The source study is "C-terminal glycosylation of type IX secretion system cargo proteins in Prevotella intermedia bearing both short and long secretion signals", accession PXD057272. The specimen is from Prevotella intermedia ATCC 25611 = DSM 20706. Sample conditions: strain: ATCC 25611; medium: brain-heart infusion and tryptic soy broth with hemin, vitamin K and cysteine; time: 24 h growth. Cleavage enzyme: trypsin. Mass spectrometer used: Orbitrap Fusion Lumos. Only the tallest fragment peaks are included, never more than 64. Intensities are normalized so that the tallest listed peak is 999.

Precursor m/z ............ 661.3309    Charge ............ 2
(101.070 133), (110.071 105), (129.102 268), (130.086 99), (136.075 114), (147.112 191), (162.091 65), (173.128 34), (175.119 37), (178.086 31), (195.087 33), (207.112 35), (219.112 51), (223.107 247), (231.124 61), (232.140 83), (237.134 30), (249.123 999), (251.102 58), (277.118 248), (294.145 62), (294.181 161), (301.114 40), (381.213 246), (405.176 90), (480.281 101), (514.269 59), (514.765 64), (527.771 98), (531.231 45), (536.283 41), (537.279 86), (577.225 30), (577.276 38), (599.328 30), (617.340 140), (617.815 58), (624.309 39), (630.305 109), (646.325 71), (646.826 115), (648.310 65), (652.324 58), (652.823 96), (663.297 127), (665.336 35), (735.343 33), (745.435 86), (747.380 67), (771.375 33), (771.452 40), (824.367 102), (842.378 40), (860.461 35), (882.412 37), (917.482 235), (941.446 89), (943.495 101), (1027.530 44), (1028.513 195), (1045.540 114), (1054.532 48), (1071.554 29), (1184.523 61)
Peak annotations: none
Peptide call: none found